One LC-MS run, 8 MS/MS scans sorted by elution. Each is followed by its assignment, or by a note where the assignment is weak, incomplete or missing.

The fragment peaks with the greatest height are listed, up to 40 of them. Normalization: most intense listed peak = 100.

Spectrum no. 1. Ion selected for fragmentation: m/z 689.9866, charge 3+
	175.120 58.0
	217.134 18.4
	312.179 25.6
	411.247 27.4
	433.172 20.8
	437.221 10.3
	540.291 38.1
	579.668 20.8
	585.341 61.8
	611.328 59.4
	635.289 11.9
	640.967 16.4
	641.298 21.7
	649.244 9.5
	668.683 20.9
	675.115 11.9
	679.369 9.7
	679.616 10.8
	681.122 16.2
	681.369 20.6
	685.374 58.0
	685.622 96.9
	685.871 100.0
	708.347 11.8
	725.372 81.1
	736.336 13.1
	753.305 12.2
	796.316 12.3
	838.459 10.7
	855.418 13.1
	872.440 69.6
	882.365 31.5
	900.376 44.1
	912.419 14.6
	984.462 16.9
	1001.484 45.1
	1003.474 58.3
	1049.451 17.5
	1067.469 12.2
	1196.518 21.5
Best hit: FPGYDSESK(+56.03)EFNAEVHR [0.85]
Monoisotopic mass: 2066.9334 Da; Explained intensity: 49%; Bonds covered: 11 of 16; From protein: Large ribosomal subunit protein uL18 (RPL5, P46777)
Matched peaks:
	175.120 58.0 "y1"
	217.134 18.4 "a2"
	312.179 25.6 "y2"
	411.247 27.4 "y3"
	433.172 20.8 "PGYD internal"
	437.221 10.3 "?"
	540.291 38.1 "y4"
	579.668 20.8 "?"
	585.341 61.8 "?"
	611.328 59.4 "y5"
	635.289 11.9 "?"
	640.967 16.4 "y16³⁺"
	641.298 21.7 "y16³⁺ isotope"
	649.244 9.5 "?"
	668.683 20.9 "?"
	675.115 11.9 "?"
	679.369 9.7 "?"
	679.616 10.8 "?"
	681.122 16.2 "?"
	681.369 20.6 "?"
	685.374 58.0 "?"
	685.622 96.9 "?"
	685.871 100.0 "?"
	708.347 11.8 "y6-NH3"
	725.372 81.1 "y6"
	736.336 13.1 "?"
	753.305 12.2 "?"
	796.316 12.3 "b7"
	838.459 10.7 "?"
	855.418 13.1 "y7-NH3"
	872.440 69.6 "y7"
	882.365 31.5 "?"
	900.376 44.1 "?"
	912.419 14.6 "y15²⁺"
	984.462 16.9 "y8-NH3"
	1001.484 45.1 "y8"
	1003.474 58.3 "?"
	1049.451 17.5 "b9-H2O"
	1067.469 12.2 "b9"
	1196.518 21.5 "b10"

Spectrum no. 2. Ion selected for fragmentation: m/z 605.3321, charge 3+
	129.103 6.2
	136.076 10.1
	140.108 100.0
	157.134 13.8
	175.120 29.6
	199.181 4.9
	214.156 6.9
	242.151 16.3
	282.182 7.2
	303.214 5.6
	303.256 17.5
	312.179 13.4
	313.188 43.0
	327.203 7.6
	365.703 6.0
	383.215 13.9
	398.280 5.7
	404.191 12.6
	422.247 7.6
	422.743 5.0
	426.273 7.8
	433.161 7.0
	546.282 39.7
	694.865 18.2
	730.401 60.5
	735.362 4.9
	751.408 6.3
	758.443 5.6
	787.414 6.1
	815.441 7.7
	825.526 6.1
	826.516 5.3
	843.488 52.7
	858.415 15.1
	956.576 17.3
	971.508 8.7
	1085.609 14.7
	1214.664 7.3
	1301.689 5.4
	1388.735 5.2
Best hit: (+56.03)-KGAISSEEIIK(+56.03)YAHR [0.50]; K(+56.03)GAISSEEIIK(+56.03)YAHR [0.40]
Same sequence; the site is what is uncertain.
From protein: Mediator of RNA polymerase II transcription subunit 4 (MED4, Q9NPJ6)
Matched peaks (best match):
	129.103 6.2 "?"
	136.076 10.1 "imm Y"
	140.108 100.0 "?"
	157.134 13.8 "a1"
	175.120 29.6 "y1"
	199.181 4.9 "?"
	214.156 6.9 "a2"
	242.151 16.3 "b2"
	282.182 7.2 "?"
	303.214 5.6 "?"
	303.256 17.5 "?"
	312.179 13.4 "y2"
	313.188 43.0 "b3"
	327.203 7.6 "?"
	365.703 6.0 "y5²⁺"
	383.215 13.9 "y3"
	398.280 5.7 "a4"
	404.191 12.6 "?"
	422.247 7.6 "y6²⁺"
	422.743 5.0 "?"
	426.273 7.8 "b4"
	433.161 7.0 "SSEE internal"
	546.282 39.7 "y4"
	694.865 18.2 "y11²⁺"
	730.401 60.5 "y5"
	735.362 4.9 "?"
	751.408 6.3 "y12²⁺"
	758.443 5.6 "?"
	787.414 6.1 "?"
	815.441 7.7 "y14²⁺"
	825.526 6.1 "?"
	826.516 5.3 "?"
	843.488 52.7 "y6"
	858.415 15.1 "b8"
	956.576 17.3 "y7"
	971.508 8.7 "b9"
	1085.609 14.7 "y8"
	1214.664 7.3 "y9"
	1301.689 5.4 "y10"
	1388.735 5.2 "y11"

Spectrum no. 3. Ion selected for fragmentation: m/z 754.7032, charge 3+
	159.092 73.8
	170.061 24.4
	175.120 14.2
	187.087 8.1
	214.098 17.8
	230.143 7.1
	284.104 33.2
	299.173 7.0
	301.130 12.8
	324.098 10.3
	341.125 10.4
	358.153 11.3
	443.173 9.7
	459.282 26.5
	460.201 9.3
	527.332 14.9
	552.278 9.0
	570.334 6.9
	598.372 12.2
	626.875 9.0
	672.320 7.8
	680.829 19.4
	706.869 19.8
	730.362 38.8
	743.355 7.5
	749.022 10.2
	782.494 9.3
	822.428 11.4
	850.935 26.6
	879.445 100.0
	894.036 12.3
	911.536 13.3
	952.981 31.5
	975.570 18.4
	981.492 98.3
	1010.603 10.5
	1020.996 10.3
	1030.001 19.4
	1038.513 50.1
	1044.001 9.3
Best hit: WNGFGGK(+56.03)VQEGETIEDGARR [0.90]
Monoisotopic mass: 2261.0825 Da; Explained intensity: 73%; Bonds covered: 11 of 19; From protein: Oxidized purine nucleoside triphosphate hydrolase (NUDT1, P36639)
Matched peaks:
	159.092 73.8 "imm W"
	170.061 24.4 "?"
	175.120 14.2 "y1"
	187.087 8.1 "?"
	214.098 17.8 "?"
	230.143 7.1 "y4²⁺"
	284.104 33.2 "b2-NH3"
	299.173 7.0 "GGK(+56.03) internal"
	301.130 12.8 "b2"
	324.098 10.3 "?"
	341.125 10.4 "b3-NH3"
	358.153 11.3 "b3"
	443.173 9.7 "?"
	459.282 26.5 "y4"
	460.201 9.3 "?"
	527.332 14.9 "?"
	552.278 9.0 "y10²⁺"
	570.334 6.9 "?"
	598.372 12.2 "?"
	626.875 9.0 "?"
	672.320 7.8 "y12-NH3²⁺"
	680.829 19.4 "y12²⁺"
	706.869 19.8 "?"
	730.362 38.8 "y13²⁺"
	743.355 7.5 "?"
	749.022 10.2 "precursor-NH3³⁺"
	782.494 9.3 "?"
	822.428 11.4 "y14²⁺"
	850.935 26.6 "y15²⁺"
	879.445 100.0 "y16²⁺"
	894.036 12.3 "?"
	911.536 13.3 "?"
	952.981 31.5 "y17²⁺"
	975.570 18.4 "?"
	981.492 98.3 "y18²⁺"
	1010.603 10.5 "?"
	1020.996 10.3 "?"
	1030.001 19.4 "y19-NH3²⁺"
	1038.513 50.1 "y19²⁺"
	1044.001 9.3 "?"

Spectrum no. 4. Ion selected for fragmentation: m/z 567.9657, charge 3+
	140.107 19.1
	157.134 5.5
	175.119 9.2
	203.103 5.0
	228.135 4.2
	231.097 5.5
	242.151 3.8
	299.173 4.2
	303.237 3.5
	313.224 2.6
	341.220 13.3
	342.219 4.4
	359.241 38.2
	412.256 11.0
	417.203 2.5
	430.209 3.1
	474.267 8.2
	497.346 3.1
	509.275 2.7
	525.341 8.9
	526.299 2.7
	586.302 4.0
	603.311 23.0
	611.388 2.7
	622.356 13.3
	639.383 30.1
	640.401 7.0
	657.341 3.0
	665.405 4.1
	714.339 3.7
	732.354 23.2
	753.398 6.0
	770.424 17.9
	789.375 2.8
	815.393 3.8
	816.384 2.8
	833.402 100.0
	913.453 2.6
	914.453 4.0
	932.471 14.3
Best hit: (+56.03)-KGVAINMVTEEDK(+56.03)R [0.60]; K(+56.03)GVAINMVTEEDK(+56.03)R [0.25]
Same sequence; the site is what is uncertain.
From protein: Eukaryotic initiation factor 4A-I (EIF4A1, P60842)
Matched peaks (best match):
	140.107 19.1 "?"
	157.134 5.5 "a1"
	175.119 9.2 "y1"
	203.103 5.0 "TE-CO internal"
	228.135 4.2 "IN internal"
	231.097 5.5 "TE internal"
	242.151 3.8 "b2"
	299.173 4.2 "AIN internal"
	303.237 3.5 "?"
	313.224 2.6 "a3"
	341.220 13.3 "b3"
	342.219 4.4 "?"
	359.241 38.2 "y2"
	412.256 11.0 "b4"
	417.203 2.5 "y6²⁺"
	430.209 3.1 "AINM internal"
	474.267 8.2 "y3"
	497.346 3.1 "a5"
	509.275 2.7 "?"
	525.341 8.9 "b5"
	526.299 2.7 "?"
	586.302 4.0 "?"
	603.311 23.0 "y4"
	611.388 2.7 "a6"
	622.356 13.3 "b6-NH3"
	639.383 30.1 "b6"
	640.401 7.0 "?"
	657.341 3.0 "?"
	665.405 4.1 "?"
	714.339 3.7 "y5-H2O"
	732.354 23.2 "y5"
	753.398 6.0 "b7-NH3"
	770.424 17.9 "b7"
	789.375 2.8 "?"
	815.393 3.8 "y6-H2O"
	816.384 2.8 "?"
	833.402 100.0 "y6"
	913.453 2.6 "?"
	914.453 4.0 "y7-H2O"
	932.471 14.3 "y7"

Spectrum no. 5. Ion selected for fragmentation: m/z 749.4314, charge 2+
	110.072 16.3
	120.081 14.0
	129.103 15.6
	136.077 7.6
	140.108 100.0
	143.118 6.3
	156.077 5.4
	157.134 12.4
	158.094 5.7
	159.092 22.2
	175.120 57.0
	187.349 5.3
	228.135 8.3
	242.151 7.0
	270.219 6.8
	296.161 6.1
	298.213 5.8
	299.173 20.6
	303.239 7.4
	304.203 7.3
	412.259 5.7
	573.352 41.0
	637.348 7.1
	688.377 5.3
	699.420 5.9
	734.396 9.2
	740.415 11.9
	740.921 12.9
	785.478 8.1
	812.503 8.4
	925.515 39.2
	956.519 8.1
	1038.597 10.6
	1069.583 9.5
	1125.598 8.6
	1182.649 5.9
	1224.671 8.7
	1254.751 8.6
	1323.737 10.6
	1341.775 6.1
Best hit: GGK(+56.03)LLREDLWVR [0.90]
Monoisotopic mass: 1496.8463 Da; Explained intensity: 50%; Bonds covered: 7 of 11; From protein: N-acetylglucosamine-6-phosphate deacetylase (AMDHD2, Q9Y303)
Matched peaks:
	110.072 16.3 "?"
	120.081 14.0 "?"
	129.103 15.6 "?"
	136.077 7.6 "?"
	140.108 100.0 "?"
	143.118 6.3 "?"
	156.077 5.4 "?"
	157.134 12.4 "?"
	158.094 5.7 "y1-NH3"
	159.092 22.2 "imm W"
	175.120 57.0 "y1"
	187.349 5.3 "?"
	228.135 8.3 "?"
	242.151 7.0 "GK(+56.03) internal"
	270.219 6.8 "K(+56.03)L-CO internal"
	296.161 6.1 "?"
	298.213 5.8 "K(+56.03)L internal"
	299.173 20.6 "b3"
	303.239 7.4 "?"
	304.203 7.3 "?"
	412.259 5.7 "b4"
	573.352 41.0 "y4"
	637.348 7.1 "?"
	688.377 5.3 "y5"
	699.420 5.9 "?"
	734.396 9.2 "?"
	740.415 11.9 "precursor-H2O²⁺"
	740.921 12.9 "precursor-NH3²⁺"
	785.478 8.1 "?"
	812.503 8.4 "?"
	925.515 39.2 "b8"
	956.519 8.1 "?"
	1038.597 10.6 "b9"
	1069.583 9.5 "y8-NH3"
	1125.598 8.6 "?"
	1182.649 5.9 "y9-NH3"
	1224.671 8.7 "b10"
	1254.751 8.6 "?"
	1323.737 10.6 "b11"
	1341.775 6.1 "?"

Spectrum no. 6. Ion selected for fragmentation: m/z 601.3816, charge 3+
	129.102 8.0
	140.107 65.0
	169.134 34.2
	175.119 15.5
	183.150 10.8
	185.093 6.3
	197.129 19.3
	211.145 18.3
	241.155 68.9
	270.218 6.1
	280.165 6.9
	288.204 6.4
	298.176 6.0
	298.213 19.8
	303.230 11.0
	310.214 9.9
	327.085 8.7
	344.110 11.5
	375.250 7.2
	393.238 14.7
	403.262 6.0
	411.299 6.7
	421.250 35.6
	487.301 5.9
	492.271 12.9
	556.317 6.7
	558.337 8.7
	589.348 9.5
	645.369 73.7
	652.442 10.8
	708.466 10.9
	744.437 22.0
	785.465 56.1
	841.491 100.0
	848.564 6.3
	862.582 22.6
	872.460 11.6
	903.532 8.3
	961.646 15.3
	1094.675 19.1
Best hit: LKLPSIPLVPVSAQK(+56.03)R [0.90]
Monoisotopic mass: 1801.1189 Da; Explained intensity: 53%; Bonds covered: 9 of 15; From protein: Mitochondrial import receptor subunit TOM34 (TOMM34, Q15785)
Matched peaks:
	129.102 8.0 "?"
	140.107 65.0 "?"
	169.134 34.2 "b3-H2O²⁺"
	175.119 15.5 "y1"
	183.150 10.8 "LP-CO internal"
	185.093 6.3 "PS internal"
	197.129 19.3 "VP internal"
	211.145 18.3 "LP internal"
	241.155 68.9 "?"
	270.218 6.1 "?"
	280.165 6.9 "LPS-H2O internal"
	288.204 6.4 "?"
	298.176 6.0 "LPS internal"
	298.213 19.8 "?"
	303.230 11.0 "?"
	310.214 9.9 "PLV internal"
	327.085 8.7 "?"
	344.110 11.5 "?"
	375.250 7.2 "b7²⁺"
	393.238 14.7 "?"
	403.262 6.0 "?"
	411.299 6.7 "?"
	421.250 35.6 "y7²⁺"
	487.301 5.9 "y3"
	492.271 12.9 "?"
	556.317 6.7 "?"
	558.337 8.7 "y4"
	589.348 9.5 "?"
	645.369 73.7 "y5"
	652.442 10.8 "b6"
	708.466 10.9 "?"
	744.437 22.0 "y6"
	785.465 56.1 "?"
	841.491 100.0 "y7"
	848.564 6.3 "?"
	862.582 22.6 "b8"
	872.460 11.6 "?"
	903.532 8.3 "?"
	961.646 15.3 "b9"
	1094.675 19.1 "?"

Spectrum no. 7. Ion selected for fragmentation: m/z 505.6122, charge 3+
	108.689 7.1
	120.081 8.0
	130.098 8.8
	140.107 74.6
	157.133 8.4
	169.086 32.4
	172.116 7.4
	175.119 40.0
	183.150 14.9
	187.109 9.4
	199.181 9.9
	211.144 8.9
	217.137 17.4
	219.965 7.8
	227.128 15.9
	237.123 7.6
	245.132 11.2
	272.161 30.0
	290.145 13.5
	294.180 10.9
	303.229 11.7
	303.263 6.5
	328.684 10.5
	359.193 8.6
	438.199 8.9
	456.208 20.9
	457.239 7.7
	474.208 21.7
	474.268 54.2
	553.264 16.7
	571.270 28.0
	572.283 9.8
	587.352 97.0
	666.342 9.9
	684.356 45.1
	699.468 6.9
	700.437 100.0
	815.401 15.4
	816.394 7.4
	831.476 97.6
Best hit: SK(+56.03)SDPIMLLK(+56.03)DR [0.75]
Matched peaks:
	108.689 7.1 "?"
	120.081 8.0 "?"
	130.098 8.8 "?"
	140.107 74.6 "?"
	157.133 8.4 "?"
	169.086 32.4 "?"
	172.116 7.4 "?"
	175.119 40.0 "y1"
	183.150 14.9 "PI-CO internal"
	187.109 9.4 "?"
	199.181 9.9 "?"
	211.144 8.9 "PI internal"
	217.137 17.4 "IM-CO internal"
	219.965 7.8 "?"
	227.128 15.9 "?"
	237.123 7.6 "?"
	245.132 11.2 "IM internal"
	272.161 30.0 "b2"
	290.145 13.5 "y2"
	294.180 10.9 "y4²⁺"
	303.229 11.7 "?"
	303.263 6.5 "?"
	328.684 10.5 "?"
	359.193 8.6 "b3"
	438.199 8.9 "?"
	456.208 20.9 "b4-H2O"
	457.239 7.7 "y3-NH3"
	474.208 21.7 "?"
	474.268 54.2 "y3"
	553.264 16.7 "b5-H2O"
	571.270 28.0 "b5"
	572.283 9.8 "?"
	587.352 97.0 "y4"
	666.342 9.9 "b6-H2O"
	684.356 45.1 "b6"
	699.468 6.9 "?"
	700.437 100.0 "y5"
	815.401 15.4 "b7"
	816.394 7.4 "?"
	831.476 97.6 "y6"

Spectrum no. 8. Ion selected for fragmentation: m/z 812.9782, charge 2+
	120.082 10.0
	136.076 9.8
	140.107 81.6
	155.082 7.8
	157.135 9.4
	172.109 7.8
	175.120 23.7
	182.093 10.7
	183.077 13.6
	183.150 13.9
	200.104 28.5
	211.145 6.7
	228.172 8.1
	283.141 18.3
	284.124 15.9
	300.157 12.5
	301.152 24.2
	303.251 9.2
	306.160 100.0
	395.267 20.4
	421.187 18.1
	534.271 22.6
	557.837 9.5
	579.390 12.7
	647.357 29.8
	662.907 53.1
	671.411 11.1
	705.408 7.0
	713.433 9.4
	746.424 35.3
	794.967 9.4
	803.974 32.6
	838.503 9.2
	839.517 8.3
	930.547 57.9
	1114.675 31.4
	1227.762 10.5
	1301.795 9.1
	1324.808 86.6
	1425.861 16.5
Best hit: QATPLK(+56.03)K(+56.03)VILDMR [0.90]
Monoisotopic mass: 1623.9382 Da; Explained intensity: 79%; Bonds covered: 11 of 12; From protein: DDB1- and CUL4-associated factor 13 (DCAF13, Q9NV06)
Matched peaks:
	120.082 10.0 "?"
	136.076 9.8 "?"
	140.107 81.6 "?"
	155.082 7.8 "?"
	157.135 9.4 "?"
	172.109 7.8 "a2"
	175.120 23.7 "y1"
	182.093 10.7 "b2-H2O"
	183.077 13.6 "b2-NH3"
	183.150 13.9 "PL-CO internal"
	200.104 28.5 "b2"
	211.145 6.7 "PL internal"
	228.172 8.1 "?"
	283.141 18.3 "b3-H2O"
	284.124 15.9 "b3-NH3"
	300.157 12.5 "?"
	301.152 24.2 "b3"
	303.251 9.2 "?"
	306.160 100.0 "y2"
	395.267 20.4 "PLK(+56.03) internal"
	421.187 18.1 "y3"
	534.271 22.6 "y4"
	557.837 9.5 "y8²⁺"
	579.390 12.7 "PLK(+56.03)K(+56.03) internal"
	647.357 29.8 "y5"
	662.907 53.1 "y10²⁺"
	671.411 11.1 "?"
	705.408 7.0 "?"
	713.433 9.4 "y11²⁺"
	746.424 35.3 "y6"
	794.967 9.4 "?"
	803.974 32.6 "precursor-H2O²⁺"
	838.503 9.2 "?"
	839.517 8.3 "?"
	930.547 57.9 "y7"
	1114.675 31.4 "y8"
	1227.762 10.5 "y9"
	1301.795 9.1 "b11-H2O"
	1324.808 86.6 "y10"
	1425.861 16.5 "y11"

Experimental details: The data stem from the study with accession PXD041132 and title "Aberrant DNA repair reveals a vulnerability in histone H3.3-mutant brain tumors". The sample was taken from Homo sapiens. Proteolysis: trypsin. Acquisition: HCD on Q Exactive HF.